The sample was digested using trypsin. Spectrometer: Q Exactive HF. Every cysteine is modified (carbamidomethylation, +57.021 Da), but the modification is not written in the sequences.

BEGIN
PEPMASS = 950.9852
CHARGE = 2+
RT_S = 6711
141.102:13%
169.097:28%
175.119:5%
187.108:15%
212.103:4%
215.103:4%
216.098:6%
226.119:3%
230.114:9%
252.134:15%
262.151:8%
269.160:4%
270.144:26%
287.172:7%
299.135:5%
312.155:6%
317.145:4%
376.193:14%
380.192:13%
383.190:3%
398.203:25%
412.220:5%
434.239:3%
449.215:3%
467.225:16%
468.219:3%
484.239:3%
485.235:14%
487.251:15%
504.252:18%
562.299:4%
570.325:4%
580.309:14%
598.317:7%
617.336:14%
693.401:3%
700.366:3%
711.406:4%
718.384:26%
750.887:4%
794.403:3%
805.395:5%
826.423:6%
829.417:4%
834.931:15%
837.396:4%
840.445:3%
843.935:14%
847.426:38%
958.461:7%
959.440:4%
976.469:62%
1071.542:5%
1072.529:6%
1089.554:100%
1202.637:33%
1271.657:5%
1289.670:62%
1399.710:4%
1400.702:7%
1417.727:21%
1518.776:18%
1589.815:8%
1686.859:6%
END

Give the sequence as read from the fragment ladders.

A neutral mass of 1899.956 Da follows from the precursor at m/z 950.9852 with charge 2+.

Take water plus a proton (19.018) as the start and read the y series from the C-terminus:
y1 175.119: +156.101 = R
y2 262.151: +87.032 = S
y3 376.193: +114.042 = N
y4 504.252: +128.059 = Q
y5 617.336: +113.084 = L/I
y6 718.384: +101.048 = T
y7 847.426: +129.042 = E
y8 976.469: +129.043 = E
y9 1089.554: +113.085 = L/I
y10 1202.637: +113.083 = L/I
y11 1289.670: +87.033 = S
y12 1417.727: +128.057 = Q
y13 1518.776: +101.049 = T
y14 1589.815: +71.039 = A
y15 1686.859: +97.044 = P
Beyond the last y ion, up to the whole peptide (MH+): 214.10 = maybe D + V; order not shown

The b-ion series, read from the N-terminus, with a start of 1.007 (one proton):
b2 215.103: +214.096 = maybe D + V; order not shown
b3 312.155: +97.052 = P
b4 383.190: +71.035 = A
b5 484.239: +101.049 = T

That gives [214.096]PATQSLLEETLQNSR; these steps do not settle the rest. Mass does not tell L from I, so L stands for either.

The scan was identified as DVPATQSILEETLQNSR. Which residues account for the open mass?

DV accounts for the 214.096 gap (calc. 214.095).
Its calculated mass is 1899.954 Da, and the precursor gives 1899.956.

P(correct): 99%
Annotated peaks: 141.102 (internal PA-CO), 169.097 (internal PA), 175.119 (y1), 187.108 (a2), 212.103 (internal TQ-H2O), 215.103 (b2), 216.098 (internal QS), 230.114 (internal TQ), 252.134 (internal PAT-H2O), 262.151 (y2), 270.144 (internal PAT), 299.135 (internal TQS-H2O), 312.155 (b3), 317.145 (internal TQS), 376.193 (y3), 383.190 (b4), 398.203 (internal PATQ), 484.239 (b5), 485.235 (internal PATQS), 504.252 (y4), 598.317 (internal PATQSI), 617.336 (y5), 718.384 (y6), 750.887 (y13-H2O 2+), 794.403 (b8-H2O), 829.417 (y7-H2O), 834.931 (y15-H2O 2+), 843.935 (y15 2+), 847.426 (y7), 958.461 (y8-H2O), 959.440 (y8-NH3), 976.469 (y8), 1071.542 (y9-H2O), 1072.529 (y9-NH3), 1089.554 (y9), 1202.637 (y10), 1271.657 (y11-H2O), 1289.670 (y11), 1399.710 (y12-H2O), 1400.702 (y12-NH3), 1417.727 (y12), 1518.776 (y13), 1589.815 (y14), 1686.859 (y15)